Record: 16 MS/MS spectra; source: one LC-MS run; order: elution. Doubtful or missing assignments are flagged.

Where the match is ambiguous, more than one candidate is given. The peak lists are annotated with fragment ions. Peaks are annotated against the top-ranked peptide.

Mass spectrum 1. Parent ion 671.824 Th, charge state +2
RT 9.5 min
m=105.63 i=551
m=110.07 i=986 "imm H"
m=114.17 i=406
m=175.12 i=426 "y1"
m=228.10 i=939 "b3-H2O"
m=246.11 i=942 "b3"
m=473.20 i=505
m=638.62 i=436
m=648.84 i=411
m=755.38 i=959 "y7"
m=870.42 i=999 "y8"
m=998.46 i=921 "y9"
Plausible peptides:
1) SSAVQDHADSLGR (prob. 90%)

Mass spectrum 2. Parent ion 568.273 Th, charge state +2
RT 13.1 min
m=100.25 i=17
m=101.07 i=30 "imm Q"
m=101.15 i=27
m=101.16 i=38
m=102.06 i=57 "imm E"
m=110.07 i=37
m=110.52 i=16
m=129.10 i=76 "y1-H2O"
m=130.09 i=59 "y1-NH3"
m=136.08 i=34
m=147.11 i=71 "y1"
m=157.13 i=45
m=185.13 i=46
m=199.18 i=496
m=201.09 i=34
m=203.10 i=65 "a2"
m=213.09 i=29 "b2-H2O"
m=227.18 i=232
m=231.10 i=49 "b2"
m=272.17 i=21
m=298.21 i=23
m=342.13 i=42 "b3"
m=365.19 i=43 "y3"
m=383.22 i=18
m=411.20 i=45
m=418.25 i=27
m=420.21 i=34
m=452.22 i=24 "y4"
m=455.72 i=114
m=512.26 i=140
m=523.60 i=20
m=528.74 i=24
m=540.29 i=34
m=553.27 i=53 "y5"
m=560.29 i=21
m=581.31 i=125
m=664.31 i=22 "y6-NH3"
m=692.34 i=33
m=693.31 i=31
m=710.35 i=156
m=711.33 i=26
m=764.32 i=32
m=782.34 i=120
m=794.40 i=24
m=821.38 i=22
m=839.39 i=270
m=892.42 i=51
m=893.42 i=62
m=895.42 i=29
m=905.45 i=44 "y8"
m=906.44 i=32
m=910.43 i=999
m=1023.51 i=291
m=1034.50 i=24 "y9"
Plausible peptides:
1) TEE[Dehydrated]LQTSSMK (prob. 40%)
2) another sequence or form (prob. 60%)

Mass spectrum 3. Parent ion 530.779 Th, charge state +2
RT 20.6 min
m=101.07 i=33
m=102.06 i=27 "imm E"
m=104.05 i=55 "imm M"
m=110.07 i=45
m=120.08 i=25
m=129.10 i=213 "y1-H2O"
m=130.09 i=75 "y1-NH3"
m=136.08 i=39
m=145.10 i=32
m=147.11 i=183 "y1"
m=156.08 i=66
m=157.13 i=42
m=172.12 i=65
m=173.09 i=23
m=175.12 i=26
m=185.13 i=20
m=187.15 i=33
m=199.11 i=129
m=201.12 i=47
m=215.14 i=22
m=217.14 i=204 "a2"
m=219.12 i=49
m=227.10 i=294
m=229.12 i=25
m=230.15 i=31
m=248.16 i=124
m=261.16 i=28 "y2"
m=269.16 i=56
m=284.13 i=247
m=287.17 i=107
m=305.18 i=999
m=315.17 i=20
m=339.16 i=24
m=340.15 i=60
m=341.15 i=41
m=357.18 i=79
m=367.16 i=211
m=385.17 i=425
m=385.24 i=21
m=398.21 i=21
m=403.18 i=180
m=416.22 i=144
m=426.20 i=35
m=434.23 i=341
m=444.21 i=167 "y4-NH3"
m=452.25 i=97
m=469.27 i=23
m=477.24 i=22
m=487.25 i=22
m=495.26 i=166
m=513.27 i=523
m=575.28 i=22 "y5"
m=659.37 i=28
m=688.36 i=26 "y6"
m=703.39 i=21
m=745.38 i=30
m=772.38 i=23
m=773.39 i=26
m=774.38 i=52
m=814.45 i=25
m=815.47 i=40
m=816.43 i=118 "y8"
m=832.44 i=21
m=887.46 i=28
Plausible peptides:
1) MIGAINAENK (prob. 70%)
2) another sequence or form (prob. 30%)

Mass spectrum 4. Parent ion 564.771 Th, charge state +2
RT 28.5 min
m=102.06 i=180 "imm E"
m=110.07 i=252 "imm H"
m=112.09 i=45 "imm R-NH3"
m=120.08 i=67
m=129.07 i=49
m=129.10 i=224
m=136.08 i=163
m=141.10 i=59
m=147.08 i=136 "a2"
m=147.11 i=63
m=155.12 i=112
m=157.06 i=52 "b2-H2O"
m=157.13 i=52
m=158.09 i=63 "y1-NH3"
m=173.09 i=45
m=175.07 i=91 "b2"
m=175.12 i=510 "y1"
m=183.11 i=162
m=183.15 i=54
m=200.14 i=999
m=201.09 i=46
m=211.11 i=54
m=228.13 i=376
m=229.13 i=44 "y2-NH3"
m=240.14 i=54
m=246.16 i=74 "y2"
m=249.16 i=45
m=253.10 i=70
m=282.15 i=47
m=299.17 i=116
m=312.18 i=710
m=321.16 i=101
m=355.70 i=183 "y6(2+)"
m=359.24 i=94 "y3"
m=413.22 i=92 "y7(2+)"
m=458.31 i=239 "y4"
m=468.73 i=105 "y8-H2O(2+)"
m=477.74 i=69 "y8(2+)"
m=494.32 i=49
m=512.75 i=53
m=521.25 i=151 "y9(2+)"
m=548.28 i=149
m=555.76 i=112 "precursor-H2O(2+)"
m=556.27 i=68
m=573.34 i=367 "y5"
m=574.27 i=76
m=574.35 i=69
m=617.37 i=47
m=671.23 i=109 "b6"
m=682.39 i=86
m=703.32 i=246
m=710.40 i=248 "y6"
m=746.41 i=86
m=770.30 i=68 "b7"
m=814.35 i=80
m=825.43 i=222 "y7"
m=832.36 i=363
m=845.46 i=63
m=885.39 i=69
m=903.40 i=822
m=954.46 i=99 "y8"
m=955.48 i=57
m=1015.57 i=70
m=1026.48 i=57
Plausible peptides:
1) SSEDHDVIAR (prob. 99%)

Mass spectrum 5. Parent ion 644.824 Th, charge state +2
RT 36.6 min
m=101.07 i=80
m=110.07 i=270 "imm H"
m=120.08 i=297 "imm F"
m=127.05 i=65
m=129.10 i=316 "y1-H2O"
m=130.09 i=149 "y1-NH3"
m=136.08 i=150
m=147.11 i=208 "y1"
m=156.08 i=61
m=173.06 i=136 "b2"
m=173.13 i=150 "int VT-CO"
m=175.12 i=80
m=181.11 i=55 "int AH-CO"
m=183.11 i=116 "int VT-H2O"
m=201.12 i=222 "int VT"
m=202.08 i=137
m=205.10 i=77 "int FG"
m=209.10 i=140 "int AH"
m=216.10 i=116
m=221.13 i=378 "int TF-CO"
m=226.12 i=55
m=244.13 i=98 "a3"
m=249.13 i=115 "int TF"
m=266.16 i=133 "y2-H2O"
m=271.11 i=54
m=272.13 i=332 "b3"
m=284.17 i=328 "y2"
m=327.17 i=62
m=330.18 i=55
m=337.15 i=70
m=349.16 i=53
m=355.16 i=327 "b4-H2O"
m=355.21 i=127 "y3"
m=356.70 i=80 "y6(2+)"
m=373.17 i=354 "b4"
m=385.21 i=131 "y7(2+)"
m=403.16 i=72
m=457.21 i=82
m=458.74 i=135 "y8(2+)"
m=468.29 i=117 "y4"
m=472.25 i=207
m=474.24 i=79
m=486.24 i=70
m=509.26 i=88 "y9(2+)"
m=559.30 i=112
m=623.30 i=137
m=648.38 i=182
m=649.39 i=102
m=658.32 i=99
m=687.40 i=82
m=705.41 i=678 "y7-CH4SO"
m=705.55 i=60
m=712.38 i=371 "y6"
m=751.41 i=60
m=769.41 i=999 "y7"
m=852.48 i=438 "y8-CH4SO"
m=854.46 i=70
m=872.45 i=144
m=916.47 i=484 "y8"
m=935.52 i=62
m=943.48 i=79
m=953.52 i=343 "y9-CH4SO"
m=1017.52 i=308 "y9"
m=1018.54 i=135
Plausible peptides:
1) GDVTFGPM[Oxidation]LAHK (prob. 98%)

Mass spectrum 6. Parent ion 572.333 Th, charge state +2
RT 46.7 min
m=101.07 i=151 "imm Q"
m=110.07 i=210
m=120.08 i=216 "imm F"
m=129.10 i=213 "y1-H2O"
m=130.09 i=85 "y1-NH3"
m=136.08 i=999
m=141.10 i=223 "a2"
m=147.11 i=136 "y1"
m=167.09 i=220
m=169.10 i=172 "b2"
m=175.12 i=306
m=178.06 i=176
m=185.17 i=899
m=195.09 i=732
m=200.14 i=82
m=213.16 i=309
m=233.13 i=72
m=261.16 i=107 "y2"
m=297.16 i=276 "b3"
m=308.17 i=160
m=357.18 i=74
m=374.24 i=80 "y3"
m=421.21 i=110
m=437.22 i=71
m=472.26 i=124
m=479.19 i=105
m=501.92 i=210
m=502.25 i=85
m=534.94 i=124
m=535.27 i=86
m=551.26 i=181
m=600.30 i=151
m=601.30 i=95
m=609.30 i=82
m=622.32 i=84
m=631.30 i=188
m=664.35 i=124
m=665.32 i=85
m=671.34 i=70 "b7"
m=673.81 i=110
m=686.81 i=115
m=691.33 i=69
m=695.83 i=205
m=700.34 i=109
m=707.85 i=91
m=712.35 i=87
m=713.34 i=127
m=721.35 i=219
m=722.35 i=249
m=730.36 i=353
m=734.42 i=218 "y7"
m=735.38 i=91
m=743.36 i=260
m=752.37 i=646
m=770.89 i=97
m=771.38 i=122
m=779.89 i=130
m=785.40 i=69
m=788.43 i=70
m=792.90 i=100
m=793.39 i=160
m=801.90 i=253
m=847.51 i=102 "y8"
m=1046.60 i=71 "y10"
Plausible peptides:
1) PAQIGGFVLNK (prob. 90%)

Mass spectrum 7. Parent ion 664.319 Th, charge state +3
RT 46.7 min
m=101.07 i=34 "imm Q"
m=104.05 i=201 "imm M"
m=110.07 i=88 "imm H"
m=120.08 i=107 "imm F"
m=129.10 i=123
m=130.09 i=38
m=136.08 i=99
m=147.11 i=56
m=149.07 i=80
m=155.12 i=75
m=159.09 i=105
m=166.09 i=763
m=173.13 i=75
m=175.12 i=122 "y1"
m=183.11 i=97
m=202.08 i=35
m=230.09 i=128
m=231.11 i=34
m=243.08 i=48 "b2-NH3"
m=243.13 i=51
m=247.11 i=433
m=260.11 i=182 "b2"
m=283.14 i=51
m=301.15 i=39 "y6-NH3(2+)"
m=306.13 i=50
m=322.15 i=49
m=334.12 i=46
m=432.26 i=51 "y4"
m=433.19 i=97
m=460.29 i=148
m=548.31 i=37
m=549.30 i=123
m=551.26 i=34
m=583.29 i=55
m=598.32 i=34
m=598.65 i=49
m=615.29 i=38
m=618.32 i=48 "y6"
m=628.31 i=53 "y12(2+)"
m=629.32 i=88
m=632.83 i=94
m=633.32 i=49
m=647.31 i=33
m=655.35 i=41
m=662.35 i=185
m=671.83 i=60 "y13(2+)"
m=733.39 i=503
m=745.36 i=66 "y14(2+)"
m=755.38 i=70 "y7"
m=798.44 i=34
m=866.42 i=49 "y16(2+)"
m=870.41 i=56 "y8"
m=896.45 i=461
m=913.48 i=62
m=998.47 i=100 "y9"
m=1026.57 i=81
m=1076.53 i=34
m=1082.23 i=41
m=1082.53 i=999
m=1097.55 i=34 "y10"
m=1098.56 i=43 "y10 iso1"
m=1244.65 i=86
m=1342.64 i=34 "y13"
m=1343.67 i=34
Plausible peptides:
1) MQIEFSSAVQDHADSLGR (prob. 99%)

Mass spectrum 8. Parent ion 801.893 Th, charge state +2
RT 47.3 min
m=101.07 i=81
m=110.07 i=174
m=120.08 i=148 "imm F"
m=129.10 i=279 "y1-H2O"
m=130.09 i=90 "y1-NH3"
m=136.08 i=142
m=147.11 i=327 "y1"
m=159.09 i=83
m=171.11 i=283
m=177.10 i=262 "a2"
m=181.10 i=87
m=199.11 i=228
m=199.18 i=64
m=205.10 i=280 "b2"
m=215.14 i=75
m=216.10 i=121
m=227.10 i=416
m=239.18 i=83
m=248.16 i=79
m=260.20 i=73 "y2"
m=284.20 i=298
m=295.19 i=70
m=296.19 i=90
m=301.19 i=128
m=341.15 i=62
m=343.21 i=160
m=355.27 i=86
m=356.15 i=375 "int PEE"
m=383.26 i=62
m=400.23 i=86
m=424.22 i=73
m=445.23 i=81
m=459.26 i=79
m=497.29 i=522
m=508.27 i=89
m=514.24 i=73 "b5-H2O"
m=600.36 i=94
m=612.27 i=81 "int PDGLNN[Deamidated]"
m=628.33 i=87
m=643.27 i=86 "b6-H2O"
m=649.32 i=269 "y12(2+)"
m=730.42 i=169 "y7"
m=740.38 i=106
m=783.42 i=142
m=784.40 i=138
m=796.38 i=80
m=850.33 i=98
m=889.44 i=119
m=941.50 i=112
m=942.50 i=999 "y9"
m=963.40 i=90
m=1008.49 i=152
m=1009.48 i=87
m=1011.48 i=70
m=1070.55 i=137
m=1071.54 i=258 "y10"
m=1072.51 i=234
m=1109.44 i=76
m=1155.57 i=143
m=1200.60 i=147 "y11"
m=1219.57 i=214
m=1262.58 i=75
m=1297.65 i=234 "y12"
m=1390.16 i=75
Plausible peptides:
1) GFTPEEPDGLNN[Deamidated]ALK (prob. 50%)
2) GFTPEEPDGLN[Deamidated]NALK (prob. 45%)

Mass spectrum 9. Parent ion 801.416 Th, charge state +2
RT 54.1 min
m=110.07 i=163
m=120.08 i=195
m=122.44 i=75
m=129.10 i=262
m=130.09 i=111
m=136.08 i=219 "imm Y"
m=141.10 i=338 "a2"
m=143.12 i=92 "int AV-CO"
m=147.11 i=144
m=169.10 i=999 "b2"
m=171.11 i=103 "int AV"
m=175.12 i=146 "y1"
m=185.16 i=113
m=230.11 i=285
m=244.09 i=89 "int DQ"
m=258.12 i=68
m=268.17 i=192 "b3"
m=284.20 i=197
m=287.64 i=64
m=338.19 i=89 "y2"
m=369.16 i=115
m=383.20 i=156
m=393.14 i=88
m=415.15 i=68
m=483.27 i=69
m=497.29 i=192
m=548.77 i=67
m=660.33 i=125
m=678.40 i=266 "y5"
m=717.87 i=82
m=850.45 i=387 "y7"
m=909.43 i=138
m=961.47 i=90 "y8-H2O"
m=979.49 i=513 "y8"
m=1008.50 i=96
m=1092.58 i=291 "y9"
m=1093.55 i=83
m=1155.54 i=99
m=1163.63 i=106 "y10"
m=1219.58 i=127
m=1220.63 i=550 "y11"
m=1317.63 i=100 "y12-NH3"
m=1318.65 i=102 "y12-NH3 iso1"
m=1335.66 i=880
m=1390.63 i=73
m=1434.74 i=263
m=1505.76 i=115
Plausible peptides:
1) PAVNGAIEGDQIVYR (prob. 90%)

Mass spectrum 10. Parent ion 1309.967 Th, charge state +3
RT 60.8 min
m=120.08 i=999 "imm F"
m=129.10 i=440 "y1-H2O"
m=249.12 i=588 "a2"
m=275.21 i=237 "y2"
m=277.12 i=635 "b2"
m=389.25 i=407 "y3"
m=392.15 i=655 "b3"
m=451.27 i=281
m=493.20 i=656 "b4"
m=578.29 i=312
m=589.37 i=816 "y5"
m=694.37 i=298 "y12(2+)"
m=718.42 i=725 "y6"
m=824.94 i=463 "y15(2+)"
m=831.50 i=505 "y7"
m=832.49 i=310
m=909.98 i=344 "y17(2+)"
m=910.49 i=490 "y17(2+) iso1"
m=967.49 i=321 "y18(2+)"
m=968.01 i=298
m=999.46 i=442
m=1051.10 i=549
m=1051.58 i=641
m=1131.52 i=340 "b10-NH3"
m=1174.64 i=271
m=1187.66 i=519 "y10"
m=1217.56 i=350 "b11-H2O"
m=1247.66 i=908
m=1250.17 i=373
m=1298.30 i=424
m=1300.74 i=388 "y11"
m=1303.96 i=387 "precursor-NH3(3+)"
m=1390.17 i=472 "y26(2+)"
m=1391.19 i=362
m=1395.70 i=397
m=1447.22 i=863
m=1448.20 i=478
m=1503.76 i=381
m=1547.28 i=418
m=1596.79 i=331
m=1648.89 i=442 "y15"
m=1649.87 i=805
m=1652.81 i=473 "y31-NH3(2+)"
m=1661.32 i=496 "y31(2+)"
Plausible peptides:
1) FEDTLNN[Deamidated]SLLSDDDKDAVDGISSSSLNNQIESLNKK picked at isotope +1 (prob. 55%)
2) FEDTLN[Deamidated]NSLLSDDDKDAVDGISSSSLNNQIESLNKK picked at isotope +1 (prob. 35%)

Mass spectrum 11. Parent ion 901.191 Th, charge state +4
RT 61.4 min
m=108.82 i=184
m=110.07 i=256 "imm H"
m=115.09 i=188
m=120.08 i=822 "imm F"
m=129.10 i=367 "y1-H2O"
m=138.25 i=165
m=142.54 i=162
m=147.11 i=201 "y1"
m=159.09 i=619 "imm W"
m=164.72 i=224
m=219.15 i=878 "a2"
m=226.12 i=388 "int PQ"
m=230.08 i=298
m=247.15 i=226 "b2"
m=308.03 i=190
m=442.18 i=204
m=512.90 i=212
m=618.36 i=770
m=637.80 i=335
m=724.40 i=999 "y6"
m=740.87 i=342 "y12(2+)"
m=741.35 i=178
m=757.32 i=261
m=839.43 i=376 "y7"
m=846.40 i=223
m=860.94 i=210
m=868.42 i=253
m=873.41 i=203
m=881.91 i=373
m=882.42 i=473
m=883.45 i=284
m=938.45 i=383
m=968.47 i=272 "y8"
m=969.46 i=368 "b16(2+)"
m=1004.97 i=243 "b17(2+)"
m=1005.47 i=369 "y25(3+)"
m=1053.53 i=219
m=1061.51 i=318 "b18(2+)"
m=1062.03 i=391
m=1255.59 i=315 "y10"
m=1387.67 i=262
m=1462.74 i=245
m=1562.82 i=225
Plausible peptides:
1) FVNNIFPYHGYIHN[Deamidated]YGAIPQTWEDPTIEHK (prob. 30%)
2) FVN[Deamidated]NIFPYHGYIHNYGAIPQTWEDPTIEHK (prob. 30%)
3) FVNN[Deamidated]IFPYHGYIHNYGAIPQTWEDPTIEHK (prob. 25%)
4) another sequence or form (prob. 15%)

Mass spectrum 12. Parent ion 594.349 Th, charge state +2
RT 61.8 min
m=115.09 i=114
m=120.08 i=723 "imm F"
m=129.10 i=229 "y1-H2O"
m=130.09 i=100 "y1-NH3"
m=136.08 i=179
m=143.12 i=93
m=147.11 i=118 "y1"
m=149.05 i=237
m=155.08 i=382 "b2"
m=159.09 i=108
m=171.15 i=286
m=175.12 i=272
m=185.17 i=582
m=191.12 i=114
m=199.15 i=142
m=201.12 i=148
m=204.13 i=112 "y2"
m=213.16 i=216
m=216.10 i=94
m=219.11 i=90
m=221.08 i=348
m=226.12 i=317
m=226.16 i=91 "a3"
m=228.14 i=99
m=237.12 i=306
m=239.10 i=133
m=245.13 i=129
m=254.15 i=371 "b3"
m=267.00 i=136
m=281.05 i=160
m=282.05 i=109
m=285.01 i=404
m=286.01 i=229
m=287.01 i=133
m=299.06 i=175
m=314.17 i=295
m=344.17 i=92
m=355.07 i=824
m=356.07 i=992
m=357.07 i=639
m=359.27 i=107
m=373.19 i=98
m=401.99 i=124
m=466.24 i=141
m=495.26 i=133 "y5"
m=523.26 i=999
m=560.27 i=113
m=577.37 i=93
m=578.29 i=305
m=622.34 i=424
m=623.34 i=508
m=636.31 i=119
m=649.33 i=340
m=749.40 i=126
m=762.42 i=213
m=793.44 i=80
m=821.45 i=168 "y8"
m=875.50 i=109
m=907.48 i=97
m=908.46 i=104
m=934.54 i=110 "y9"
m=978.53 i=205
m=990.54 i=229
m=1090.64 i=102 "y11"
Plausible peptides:
1) PGVINIVSGFGK (prob. 85%)
2) another sequence or form (prob. 15%)

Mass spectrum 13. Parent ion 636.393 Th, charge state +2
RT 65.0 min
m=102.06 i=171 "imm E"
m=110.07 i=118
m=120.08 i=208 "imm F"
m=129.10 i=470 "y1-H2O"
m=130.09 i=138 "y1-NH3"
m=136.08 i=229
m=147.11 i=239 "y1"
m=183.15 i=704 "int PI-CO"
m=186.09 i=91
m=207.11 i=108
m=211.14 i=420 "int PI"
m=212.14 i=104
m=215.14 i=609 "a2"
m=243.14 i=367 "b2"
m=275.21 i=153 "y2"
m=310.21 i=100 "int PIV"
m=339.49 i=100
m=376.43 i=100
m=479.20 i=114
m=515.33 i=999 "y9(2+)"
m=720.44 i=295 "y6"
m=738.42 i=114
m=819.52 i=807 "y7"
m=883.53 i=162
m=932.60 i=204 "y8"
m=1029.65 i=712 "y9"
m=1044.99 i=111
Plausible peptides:
1) IEPIVNFALKK (prob. 99%)

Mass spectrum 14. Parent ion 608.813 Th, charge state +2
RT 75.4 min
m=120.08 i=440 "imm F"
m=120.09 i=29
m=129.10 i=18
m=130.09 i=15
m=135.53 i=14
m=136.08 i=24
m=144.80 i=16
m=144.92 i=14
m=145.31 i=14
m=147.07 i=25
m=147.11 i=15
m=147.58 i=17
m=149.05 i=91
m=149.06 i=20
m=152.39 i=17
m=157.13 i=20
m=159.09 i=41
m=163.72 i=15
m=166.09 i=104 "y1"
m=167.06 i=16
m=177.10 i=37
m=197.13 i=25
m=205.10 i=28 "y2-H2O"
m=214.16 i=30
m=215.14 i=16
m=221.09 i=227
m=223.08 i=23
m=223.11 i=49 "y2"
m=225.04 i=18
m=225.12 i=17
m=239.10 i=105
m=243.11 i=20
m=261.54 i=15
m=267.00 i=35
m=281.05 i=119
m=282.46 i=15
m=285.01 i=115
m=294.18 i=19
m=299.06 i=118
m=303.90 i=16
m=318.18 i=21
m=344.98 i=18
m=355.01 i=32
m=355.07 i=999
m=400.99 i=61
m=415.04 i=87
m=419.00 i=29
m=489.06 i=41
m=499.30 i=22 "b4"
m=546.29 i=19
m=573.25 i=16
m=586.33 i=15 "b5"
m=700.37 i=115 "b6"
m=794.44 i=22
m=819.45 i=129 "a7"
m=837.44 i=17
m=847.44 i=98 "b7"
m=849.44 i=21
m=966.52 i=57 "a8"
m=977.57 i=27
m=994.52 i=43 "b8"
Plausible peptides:
1) RQTISNFFGF (prob. 90%)

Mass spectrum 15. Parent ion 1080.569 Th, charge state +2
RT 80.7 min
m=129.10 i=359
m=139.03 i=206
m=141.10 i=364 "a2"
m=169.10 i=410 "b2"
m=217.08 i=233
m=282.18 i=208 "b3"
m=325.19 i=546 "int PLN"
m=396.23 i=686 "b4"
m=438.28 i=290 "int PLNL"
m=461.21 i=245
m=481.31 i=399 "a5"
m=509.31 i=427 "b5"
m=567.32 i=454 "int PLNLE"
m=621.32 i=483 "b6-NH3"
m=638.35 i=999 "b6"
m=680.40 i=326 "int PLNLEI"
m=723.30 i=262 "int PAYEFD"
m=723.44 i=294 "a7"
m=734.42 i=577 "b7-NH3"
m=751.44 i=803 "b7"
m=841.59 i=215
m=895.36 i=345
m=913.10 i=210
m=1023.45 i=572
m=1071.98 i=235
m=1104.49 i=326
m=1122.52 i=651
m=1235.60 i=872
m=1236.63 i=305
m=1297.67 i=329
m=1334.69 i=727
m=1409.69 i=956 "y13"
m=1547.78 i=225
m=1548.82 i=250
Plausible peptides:
1) APLNLEIPAYEFDGDKVIVG (prob. 90%)

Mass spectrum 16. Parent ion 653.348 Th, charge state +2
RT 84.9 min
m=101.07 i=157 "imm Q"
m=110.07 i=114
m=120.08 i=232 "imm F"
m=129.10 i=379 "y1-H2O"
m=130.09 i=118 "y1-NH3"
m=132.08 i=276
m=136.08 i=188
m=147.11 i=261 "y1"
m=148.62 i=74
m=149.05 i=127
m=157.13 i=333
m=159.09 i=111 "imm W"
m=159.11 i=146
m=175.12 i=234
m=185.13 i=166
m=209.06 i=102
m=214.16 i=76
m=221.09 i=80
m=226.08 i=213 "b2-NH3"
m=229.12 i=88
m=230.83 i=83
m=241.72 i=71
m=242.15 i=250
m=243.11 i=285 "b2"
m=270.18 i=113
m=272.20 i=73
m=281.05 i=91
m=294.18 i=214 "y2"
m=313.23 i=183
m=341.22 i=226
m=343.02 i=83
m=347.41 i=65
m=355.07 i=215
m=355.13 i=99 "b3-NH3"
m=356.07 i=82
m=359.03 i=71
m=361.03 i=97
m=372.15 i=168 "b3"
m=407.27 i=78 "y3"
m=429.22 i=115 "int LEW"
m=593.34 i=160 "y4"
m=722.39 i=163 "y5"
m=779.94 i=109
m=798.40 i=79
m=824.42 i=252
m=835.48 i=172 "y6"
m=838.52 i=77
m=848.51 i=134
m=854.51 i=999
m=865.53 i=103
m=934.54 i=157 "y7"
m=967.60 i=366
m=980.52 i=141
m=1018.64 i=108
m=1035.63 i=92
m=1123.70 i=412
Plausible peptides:
1) NQEVLEWLFK (prob. 99%)

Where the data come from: Organism(s): Saccharomyces cerevisiae. Sample conditions: material: mitochondria; genotype: wild type; method: Orbitrap Exploris 480, DDA positive mode. The proteins had been digested by trypsin. MS2 fragmentation method: HCD.